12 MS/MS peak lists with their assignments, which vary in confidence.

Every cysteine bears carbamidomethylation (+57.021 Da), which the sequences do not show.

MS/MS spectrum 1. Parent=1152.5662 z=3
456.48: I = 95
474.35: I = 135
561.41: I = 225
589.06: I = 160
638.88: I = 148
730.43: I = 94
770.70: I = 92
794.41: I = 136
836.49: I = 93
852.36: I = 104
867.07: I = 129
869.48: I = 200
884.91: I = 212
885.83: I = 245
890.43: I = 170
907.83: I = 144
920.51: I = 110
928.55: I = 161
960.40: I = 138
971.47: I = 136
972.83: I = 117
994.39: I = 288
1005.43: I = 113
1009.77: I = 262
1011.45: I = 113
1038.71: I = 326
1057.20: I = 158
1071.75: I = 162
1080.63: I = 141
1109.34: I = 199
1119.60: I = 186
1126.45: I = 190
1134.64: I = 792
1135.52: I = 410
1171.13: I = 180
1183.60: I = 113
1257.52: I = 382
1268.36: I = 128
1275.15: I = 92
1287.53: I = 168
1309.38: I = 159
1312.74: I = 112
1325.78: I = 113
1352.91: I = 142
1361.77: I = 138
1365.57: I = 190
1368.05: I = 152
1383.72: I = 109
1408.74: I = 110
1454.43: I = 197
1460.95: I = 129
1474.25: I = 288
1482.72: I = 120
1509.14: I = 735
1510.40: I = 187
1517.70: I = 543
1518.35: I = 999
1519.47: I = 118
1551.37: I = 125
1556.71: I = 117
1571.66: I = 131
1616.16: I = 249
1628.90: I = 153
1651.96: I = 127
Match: TIVFNTNHQELDGSETVVSGASCTTNSLAPVAK(+8.01)
Reliability: very low
Not ruled out: PQDVDM(+15.99)VILRENTEDIYAGIEFKEGTTEVK [very low]
The fragments do not clearly separate these candidates.
Peak annotations (best match): 884.91 [b(16)-H2O^2+], 890.43 [y(9)-H2O], 994.39 [y(20)^2+], 1009.77 [y(10)], 1509.14 [b(29)-H2O^2+ or b(29)-NH3^2+], 1517.70 [b(29)^2+], 1556.71 [b(14)], 1571.66 [y(30)^2+], 1616.16 [b(31)^2+]

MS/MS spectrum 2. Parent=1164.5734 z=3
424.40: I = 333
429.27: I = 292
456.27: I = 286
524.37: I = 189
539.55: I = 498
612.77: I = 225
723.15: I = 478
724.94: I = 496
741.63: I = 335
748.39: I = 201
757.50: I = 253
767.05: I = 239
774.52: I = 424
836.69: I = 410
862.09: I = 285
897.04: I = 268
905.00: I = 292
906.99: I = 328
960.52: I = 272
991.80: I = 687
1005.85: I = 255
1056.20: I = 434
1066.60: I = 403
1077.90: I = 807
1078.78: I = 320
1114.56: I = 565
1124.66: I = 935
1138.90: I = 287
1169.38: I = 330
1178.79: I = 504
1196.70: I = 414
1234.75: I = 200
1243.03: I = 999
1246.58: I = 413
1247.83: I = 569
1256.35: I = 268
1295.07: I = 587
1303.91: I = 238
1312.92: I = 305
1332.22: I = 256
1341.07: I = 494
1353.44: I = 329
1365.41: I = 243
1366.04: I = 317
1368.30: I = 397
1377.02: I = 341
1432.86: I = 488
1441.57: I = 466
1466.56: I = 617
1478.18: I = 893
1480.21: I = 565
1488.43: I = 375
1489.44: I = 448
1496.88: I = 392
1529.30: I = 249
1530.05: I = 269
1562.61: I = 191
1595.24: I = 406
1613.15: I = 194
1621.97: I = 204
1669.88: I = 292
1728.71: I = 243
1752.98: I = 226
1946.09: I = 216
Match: AQGLEIGAQNTYFEDNGAFTGETSPVALADLGVK(+8.01)
Reliability: fairly high
Modified residues: a heavy SILAC label on K34
Elemental formula: C147[13C]6H235N37[15N]2O54
Mass error: +0.0 ppm
Residues the ladder does not order: A1-A8, N10-Y12, F13-G17, F19-E22, S24-A29, L31-K34
Peak annotations: 424.40 [y(4)], 539.55 [y(5)], 862.09 [y(18)-H2O^2+], 905.00 [b(17)^2+], 1077.90 [y(11)], 1078.78 [y(11) isotope], 1178.79 [y(12)], 1246.58 [b(12)], 1303.91 [y(25)-H2O^2+], 1312.92 [y(25)^2+], 1377.02 [y(26)^2+], 1432.86 [b(28)-H2O^2+], 1613.15 [y(16)]

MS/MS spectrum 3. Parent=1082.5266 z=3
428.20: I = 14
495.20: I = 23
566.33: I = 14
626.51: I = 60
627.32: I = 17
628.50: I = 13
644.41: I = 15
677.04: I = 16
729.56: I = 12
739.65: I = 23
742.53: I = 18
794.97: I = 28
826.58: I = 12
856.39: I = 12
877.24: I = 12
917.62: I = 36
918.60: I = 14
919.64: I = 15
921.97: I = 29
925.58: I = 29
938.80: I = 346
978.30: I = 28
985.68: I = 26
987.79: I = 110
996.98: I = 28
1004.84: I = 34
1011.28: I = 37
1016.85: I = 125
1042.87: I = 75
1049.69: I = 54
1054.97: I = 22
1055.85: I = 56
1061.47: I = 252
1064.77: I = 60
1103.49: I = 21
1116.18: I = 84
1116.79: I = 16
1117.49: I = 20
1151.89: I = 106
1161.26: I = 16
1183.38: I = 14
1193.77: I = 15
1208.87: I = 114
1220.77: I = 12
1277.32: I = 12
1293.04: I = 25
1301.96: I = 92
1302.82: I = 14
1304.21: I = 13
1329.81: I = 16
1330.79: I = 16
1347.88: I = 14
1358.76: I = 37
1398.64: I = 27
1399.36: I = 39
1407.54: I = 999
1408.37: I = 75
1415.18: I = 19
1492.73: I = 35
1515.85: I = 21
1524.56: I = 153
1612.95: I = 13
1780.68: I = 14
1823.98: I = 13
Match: VVSM(+15.99)PNWNAFEQQSEEYK(+8.01)ESVIPSSVTK(+8.01)
Reliability: high
Modified residues: oxidation on M4, a heavy SILAC label on K18 and a heavy SILAC label on K28
Elemental formula: C130[13C]12H217N31[15N]4O49S
Mass error: +0.3 ppm
Residues the ladder does not order: N6-W7, Q12-E19, S20-V21, P23-K28
Peak annotations: 626.51 [y(6)], 627.32 [y(6) isotope], 739.65 [y(7)], 925.58 [y(9)], 938.80 [y(24)^3+], 978.30 [y(17)^2+], 987.79 [y(25)^3+], 1016.85 [y(26)^3+], 1042.87 [y(18)^2+], 1049.69 [y(27)^3+], 1116.18 [y(19)^2+], 1151.89 [y(20)^2+], 1208.87 [y(21)^2+], 1301.96 [y(22)^2+ or b(22)-H2O^2+], 1358.76 [y(23)^2+], 1407.54 [y(24)^2+], 1524.56 [y(26)^2+]

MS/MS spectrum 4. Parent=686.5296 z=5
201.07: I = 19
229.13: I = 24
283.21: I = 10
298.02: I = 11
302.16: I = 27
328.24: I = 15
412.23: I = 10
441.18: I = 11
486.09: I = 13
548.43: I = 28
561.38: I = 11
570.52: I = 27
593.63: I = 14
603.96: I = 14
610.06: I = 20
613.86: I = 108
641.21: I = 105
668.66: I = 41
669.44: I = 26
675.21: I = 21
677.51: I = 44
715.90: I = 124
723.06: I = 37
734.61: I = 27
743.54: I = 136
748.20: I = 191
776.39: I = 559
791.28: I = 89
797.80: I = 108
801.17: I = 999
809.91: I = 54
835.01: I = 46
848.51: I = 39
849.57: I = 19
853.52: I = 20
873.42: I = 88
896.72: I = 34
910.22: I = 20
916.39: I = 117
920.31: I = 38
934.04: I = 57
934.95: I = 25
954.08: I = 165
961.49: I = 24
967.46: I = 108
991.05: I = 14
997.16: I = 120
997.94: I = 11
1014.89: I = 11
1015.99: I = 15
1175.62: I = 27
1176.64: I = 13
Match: DIVLELEDMGFDIEASHHEVAPGQHEIDFK(+8.01)
Reliability: fairly high
Modified residues: a heavy SILAC label on K30
Elemental formula: C145[13C]6H226N36[15N]2O51S
Mass error: -0.2 ppm
Residues the ladder does not order: D1-I2, V3-L4, G10-F11, D12-E26, I27-D28, F29-K30
Peak annotations: 229.13 [b(2)], 302.16 [y(2)], 570.52 [b(5)], 641.21 [y(5)-H2O or y(17)-H2O^3+], 723.06 [y(19)^3+], 791.28 [y(21)^3+], 835.01 [y(22)^3+], 873.42 [y(23)^3+], 916.39 [y(24)^3+], 954.08 [y(25)^3+], 967.46 [b(26)^3+], 997.16 [y(26)^3+]

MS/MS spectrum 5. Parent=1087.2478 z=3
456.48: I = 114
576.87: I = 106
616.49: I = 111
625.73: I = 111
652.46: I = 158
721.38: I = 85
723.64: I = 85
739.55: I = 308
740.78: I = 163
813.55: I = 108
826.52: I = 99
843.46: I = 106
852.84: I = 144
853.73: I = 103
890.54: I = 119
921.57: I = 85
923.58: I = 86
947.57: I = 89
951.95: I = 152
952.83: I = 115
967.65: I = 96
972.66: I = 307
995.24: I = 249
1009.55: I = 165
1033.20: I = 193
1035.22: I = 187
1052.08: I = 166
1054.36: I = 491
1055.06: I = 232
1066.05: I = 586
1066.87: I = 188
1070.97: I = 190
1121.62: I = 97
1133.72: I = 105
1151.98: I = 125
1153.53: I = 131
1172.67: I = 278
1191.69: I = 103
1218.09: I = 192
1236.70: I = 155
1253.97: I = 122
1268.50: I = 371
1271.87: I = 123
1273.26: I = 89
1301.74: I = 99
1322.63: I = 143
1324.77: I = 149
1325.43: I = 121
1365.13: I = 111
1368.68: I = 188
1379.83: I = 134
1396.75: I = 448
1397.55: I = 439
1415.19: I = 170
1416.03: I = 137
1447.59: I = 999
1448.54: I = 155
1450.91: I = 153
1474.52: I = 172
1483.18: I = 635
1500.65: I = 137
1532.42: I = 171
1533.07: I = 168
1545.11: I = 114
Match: VPVATGSLTELTVVLEK(+8.01)QDVTVEQVNEAM(+15.99)K(+8.01)
Reliability: high
Modified residues: a heavy SILAC label on K17, oxidation on M29 and a heavy SILAC label on K30
Elemental formula: C128[13C]12H239N31[15N]4O50S
Mass error: -0.7 ppm
Residues the ladder does not order: G6-S7, L11-L15, E16-D19, T21-V22, E27-K30
Peak annotations: 616.49 [y(5)], 826.52 [b(9)], 843.46 [y(7)], 890.54 [y(15)^2+], 972.66 [y(8)], 995.24 [b(19)^2+], 1054.36 [y(29)^3+], 1153.53 [y(20)^2+], 1172.67 [y(10)], 1218.09 [y(21)^2+], 1268.50 [y(22)^2+], 1271.87 [y(11)], 1273.26 [b(24)^2+], 1324.77 [y(23)^2+], 1368.68 [y(24)^2+ or y(12)-H2O], 1379.83 [b(26)^2+], 1396.75 [y(25)^2+], 1447.59 [y(26)^2+], 1483.18 [y(27)^2+], 1532.42 [y(28)^2+]

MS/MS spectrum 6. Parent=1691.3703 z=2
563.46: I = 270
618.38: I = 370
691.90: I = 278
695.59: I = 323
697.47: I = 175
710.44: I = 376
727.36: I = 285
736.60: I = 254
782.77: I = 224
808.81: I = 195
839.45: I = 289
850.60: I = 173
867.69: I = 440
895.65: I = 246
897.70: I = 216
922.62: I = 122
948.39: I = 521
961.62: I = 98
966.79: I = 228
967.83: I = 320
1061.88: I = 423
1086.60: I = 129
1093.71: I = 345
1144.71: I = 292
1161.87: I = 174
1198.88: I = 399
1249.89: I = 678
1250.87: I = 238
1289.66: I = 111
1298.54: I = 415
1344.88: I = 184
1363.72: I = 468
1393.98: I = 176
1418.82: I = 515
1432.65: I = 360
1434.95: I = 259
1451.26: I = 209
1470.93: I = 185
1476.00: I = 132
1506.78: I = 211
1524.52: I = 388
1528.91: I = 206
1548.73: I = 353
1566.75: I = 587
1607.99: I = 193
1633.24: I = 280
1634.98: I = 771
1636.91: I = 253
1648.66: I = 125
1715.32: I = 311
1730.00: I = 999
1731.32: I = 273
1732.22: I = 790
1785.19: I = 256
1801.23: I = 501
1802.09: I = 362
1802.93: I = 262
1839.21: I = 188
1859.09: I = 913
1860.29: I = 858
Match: ANSNLLNGVTVDYYGAPTPVQQLASINVPEAR(+10.01)
Reliability: low
Peak annotations: 563.46 [y(5)-H2O], 695.59 [y(6)], 710.44 [b(7)-NH3], 727.36 [b(7)], 808.81 [y(7)], 895.65 [y(8)], 966.79 [y(9) or b(10)-H2O], 1198.88 [b(12)], 1344.88 [b(13)-NH3], 1434.95 [y(13)], 1506.78 [b(14)-H2O], 1633.24 [y(15)], 1634.98 [b(16)-H2O], 1730.00 [y(16)], 1801.23 [y(17)], 1802.09 [y(17) isotope]

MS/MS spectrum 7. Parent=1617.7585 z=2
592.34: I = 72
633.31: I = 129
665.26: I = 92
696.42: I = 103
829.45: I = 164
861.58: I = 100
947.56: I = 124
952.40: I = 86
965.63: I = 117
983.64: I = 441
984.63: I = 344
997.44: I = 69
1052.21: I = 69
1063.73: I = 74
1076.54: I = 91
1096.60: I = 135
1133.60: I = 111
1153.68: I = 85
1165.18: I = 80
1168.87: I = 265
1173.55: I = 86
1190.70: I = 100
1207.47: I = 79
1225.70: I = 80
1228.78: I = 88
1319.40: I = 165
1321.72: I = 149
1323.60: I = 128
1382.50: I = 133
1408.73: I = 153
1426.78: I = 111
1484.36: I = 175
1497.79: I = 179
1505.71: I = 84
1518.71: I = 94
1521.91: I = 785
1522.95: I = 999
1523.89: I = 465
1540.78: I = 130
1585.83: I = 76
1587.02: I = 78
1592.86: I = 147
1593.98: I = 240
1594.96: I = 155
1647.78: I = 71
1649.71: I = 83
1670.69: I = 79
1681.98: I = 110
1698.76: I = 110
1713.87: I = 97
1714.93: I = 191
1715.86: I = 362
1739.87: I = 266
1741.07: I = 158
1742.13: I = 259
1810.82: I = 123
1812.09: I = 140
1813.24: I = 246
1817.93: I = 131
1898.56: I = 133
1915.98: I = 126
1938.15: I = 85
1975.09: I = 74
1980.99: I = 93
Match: NPDNYFMDVEQAAFAPTNIIPGLDFSPDK(+8.01)
Reliability: fairly high
Modified residues: a heavy SILAC label on K29
Elemental formula: C140[13C]6H212N32[15N]2O47S
Mass error: -2.5 ppm
Residues the ladder does not order: N1-D8, V9-E10, Q11-A13, N18-I20, P21-G22, L23-K29
Peak annotations: 829.45 [y(7)], 983.64 [y(9)], 984.63 [y(9) isotope], 997.44 [b(8)], 1096.60 [y(10) or b(9)], 1207.47 [b(10)-H2O], 1225.70 [b(10)], 1323.60 [y(12)], 1521.91 [y(14)], 1592.86 [y(15)], 1713.87 [b(15)], 1739.87 [y(16)], 1810.82 [b(16)]

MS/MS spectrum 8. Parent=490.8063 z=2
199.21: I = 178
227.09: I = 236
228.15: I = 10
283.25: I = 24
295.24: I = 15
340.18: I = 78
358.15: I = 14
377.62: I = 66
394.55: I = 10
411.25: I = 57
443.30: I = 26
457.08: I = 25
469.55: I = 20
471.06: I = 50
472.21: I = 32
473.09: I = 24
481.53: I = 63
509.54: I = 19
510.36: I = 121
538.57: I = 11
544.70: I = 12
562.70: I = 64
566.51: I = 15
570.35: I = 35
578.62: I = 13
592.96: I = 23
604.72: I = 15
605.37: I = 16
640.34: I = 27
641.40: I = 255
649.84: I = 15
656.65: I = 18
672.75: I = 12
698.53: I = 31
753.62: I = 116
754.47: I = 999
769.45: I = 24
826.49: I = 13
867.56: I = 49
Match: ILLMVQAGK(+8.01)
Reliability: high
Modified residues: a heavy SILAC label on K9
Elemental formula: C38[13C]6H81N9[15N]2O11S
Mass error: +0.1 ppm
Residues the ladder does not order: none
Peak annotations: 199.21 [a(2)], 227.09 [b(2)], 283.25 [y(3)], 340.18 [b(3)], 411.25 [y(4)], 443.30 [a(4)], 510.36 [y(5)], 570.35 [b(5)], 641.40 [y(6)], 698.53 [b(6)], 754.47 [y(7)], 769.45 [b(7)], 826.49 [b(8)], 867.56 [y(8)]

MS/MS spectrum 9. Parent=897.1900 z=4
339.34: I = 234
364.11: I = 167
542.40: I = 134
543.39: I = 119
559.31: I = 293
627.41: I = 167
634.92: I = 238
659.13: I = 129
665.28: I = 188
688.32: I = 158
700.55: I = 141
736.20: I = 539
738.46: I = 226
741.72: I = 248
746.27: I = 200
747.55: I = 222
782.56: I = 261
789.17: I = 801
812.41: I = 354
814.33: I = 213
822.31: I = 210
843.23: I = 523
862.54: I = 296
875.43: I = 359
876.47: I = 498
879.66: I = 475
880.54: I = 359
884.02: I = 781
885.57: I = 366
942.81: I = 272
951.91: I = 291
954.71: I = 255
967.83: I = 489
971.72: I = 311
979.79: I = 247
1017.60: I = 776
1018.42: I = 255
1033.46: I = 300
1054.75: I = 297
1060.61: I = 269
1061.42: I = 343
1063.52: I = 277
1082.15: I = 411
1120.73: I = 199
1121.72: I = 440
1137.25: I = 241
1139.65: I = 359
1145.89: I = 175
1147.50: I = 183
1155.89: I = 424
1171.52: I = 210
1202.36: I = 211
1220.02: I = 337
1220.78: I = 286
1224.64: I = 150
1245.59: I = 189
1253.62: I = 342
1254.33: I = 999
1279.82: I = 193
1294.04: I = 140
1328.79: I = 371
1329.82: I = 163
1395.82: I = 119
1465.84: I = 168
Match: QTAAQFGDFHVMVNNAGLGPTTPIDTITEEQFK(+8.01)
Reliability: low
Peak annotations: 559.31 [y(4)], 688.32 [y(5)], 789.17 [y(6)], 814.33 [y(14)^2+], 843.23 [y(15)^2+], 951.91 [b(18)^2+], 954.71 [y(18)-H2O^2+], 1120.73 [b(22)-H2O^2+], 1202.36 [b(11)], 1328.79 [y(11)], 1329.82 [y(11) isotope]

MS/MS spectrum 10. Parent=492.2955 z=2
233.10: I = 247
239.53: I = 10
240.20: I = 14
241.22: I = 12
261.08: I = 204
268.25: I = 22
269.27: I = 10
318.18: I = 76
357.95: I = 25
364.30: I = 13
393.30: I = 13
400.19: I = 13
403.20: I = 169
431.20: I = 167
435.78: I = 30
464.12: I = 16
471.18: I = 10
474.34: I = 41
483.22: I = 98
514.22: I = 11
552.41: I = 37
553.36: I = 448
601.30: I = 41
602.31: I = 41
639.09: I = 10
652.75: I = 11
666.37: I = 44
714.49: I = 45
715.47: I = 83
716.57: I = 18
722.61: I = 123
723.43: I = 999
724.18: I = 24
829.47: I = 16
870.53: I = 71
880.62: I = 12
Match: LFGIPMGIK(+8.01)
Reliability: high
Modified residues: a heavy SILAC label on K9
Elemental formula: C41[13C]6H78N8[15N]2O10S
Mass error: -0.1 ppm
Residues the ladder does not order: P5-G7
Peak annotations: 233.10 [a(2)], 261.08 [b(2)], 268.25 [y(2)], 318.18 [b(3)], 403.20 [a(4)], 431.20 [b(4)], 435.78 [y(8)^2+], 483.22 [precursor-H2O^2+], 553.36 [y(5)], 666.37 [y(6)], 723.43 [y(7)], 829.47 [b(8)], 870.53 [y(8)]

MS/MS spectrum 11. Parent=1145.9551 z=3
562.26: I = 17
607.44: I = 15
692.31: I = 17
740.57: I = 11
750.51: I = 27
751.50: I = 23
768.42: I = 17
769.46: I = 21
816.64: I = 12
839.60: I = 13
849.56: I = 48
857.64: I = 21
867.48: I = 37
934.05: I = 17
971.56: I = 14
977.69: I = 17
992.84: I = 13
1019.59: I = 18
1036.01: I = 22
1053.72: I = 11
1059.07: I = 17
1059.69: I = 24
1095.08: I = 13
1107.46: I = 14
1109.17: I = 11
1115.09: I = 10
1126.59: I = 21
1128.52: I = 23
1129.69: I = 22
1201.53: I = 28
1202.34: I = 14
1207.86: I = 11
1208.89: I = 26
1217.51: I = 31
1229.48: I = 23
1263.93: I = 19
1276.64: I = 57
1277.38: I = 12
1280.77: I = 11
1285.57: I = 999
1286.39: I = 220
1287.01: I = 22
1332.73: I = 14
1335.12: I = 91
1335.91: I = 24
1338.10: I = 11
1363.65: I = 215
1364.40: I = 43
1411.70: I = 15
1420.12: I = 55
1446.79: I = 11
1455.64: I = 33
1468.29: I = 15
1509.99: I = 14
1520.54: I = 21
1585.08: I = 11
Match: SYFEALGVPAGQVYPIAYEK(+8.01)DAIELIADK(+8.01)IK(+8.01)
Reliability: fairly high
Modified residues: a heavy SILAC label on K20, a heavy SILAC label on K29 and a heavy SILAC label on K31
Elemental formula: C142[13C]18H247N29[15N]6O47
Mass error: -0.1 ppm
Residues the ladder does not order: S1-E4, P9-A10, G11-K31
Peak annotations: 750.51 [b(7)-H2O], 849.56 [b(8)-H2O], 867.48 [b(8)], 1201.53 [y(21)^2+], 1285.57 [y(23)^2+], 1335.12 [y(24)^2+], 1363.65 [y(25)^2+], 1420.12 [y(26)^2+], 1455.64 [y(27)^2+]

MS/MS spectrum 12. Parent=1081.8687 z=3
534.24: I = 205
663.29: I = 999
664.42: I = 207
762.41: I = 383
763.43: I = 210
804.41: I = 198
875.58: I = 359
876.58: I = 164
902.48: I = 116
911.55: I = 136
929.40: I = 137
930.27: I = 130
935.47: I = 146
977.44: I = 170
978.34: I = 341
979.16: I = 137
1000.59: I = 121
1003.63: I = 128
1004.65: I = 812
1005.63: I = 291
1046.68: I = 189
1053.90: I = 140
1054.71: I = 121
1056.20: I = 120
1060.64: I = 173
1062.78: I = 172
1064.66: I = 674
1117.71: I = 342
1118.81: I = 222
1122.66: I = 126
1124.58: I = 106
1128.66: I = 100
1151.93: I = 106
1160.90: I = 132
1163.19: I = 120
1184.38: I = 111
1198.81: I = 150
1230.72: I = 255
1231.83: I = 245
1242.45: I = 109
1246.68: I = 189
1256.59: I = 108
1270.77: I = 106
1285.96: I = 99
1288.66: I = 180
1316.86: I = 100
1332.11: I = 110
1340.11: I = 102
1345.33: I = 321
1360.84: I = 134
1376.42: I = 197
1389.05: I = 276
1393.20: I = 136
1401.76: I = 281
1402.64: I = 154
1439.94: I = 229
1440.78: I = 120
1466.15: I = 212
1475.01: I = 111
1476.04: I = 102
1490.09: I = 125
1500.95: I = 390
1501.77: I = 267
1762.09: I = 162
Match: LEQYEVLKADGNYVQAHNHIAALNEQM(+15.99)K picked at isotope +1
Reliability: low
Peak annotations: 534.24 [b(4) or y(4)-NH3], 663.29 [b(5)], 664.42 [b(5) isotope], 762.41 [b(6)], 763.43 [b(6) isotope], 875.58 [b(7)], 876.58 [b(7) isotope], 902.48 [y(8)-H2O or b(16)-H2O^2+], 911.55 [b(16)^2+], 1003.63 [b(8)], 1046.68 [a(9)], 1246.68 [b(11)], 1360.84 [b(12)], 1500.95 [y(26)^2+]

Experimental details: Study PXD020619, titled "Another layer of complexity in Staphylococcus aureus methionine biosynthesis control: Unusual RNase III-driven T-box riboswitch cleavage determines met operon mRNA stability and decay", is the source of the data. In terms of species, the sample is from Staphylococcus aureus subsp. aureus str. Newman. The enzyme used for digestion was trypsin. Fragment tolerance: 0.5 m/z.